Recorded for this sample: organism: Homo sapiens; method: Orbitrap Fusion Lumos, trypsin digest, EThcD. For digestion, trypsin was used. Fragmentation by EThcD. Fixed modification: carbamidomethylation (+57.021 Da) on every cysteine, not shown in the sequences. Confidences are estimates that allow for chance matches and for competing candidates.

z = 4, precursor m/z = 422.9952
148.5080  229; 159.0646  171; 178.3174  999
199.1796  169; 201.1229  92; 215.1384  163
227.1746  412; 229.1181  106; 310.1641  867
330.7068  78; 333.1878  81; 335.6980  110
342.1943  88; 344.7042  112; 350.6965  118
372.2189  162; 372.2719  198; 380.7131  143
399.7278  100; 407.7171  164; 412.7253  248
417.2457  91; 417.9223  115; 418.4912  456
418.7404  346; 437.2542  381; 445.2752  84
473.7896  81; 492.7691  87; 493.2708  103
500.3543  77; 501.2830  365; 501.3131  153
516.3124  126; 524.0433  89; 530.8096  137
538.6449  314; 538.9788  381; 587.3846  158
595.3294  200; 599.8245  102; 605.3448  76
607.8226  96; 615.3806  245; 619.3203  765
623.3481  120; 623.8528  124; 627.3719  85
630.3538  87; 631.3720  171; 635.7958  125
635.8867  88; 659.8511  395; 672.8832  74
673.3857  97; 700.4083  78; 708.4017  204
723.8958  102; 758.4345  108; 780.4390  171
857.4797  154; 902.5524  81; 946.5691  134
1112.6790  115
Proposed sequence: EKAVFLQLNEEKIK
Probability correct: 0.99
Modified residues: none | Mass error: +0.5 ppm | Explained intensity: 40% | Bonds covered: 12 of 13 | Residues the ladder does not order: E1-K2
Peak identities: 335.6980: b6-H2O(2+), 344.7042: b6(2+), 372.2189: y9(3+), 372.2719: z3, 380.7131: y6(2+), 399.7278: b7-H2O(2+), 417.2457: c7(2+), 418.4912: precursor-H2O(4+), 418.7404: precursor-NH3(4+), 437.2542: y7(2+), 445.2752: c4, 473.7896: c8(2+), 492.7691: y8-NH3(2+), 493.2708: z8(2+), 501.2830: y8(2+), 501.3131: z4, 530.8096: c9(2+), 595.3294: c10(2+), 623.3481: z10(2+), 623.8528: z10(2+) iso1, 630.3538: z5, 659.8511: c11(2+), 672.8832: z11(2+), 673.3857: z11(2+) iso1, 708.4017: z12(2+), 723.8958: c12(2+), 780.4390: c13(2+), 857.4797: z7, 946.5691: c8